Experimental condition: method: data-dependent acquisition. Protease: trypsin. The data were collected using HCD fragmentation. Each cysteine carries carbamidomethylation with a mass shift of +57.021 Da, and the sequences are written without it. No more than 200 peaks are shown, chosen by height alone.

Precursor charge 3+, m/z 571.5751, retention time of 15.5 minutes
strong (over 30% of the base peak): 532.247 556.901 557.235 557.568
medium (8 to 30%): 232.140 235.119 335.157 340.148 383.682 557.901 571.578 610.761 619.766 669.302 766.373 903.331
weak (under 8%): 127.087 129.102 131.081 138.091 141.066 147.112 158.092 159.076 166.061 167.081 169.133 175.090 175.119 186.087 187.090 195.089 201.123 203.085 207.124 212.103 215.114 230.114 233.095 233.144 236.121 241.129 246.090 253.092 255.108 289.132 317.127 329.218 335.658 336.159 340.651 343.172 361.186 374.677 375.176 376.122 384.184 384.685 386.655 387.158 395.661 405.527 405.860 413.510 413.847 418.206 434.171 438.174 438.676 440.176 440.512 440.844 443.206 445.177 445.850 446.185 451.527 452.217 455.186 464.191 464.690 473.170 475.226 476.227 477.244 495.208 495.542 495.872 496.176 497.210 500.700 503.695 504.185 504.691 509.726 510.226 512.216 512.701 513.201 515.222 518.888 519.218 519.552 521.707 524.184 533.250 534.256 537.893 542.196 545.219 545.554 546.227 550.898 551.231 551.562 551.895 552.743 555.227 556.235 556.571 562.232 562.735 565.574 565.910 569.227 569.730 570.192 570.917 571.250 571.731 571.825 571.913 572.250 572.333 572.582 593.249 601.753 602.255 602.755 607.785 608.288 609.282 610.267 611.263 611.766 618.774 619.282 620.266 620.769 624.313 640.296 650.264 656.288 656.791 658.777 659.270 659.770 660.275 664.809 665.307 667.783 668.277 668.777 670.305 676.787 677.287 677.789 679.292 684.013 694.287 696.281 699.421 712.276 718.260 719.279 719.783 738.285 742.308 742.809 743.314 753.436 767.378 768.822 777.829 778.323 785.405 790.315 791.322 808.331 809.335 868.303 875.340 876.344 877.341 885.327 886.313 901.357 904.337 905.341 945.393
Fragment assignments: none
Likeliest peptide: unidentified
Neutral mass: 1711.703 Da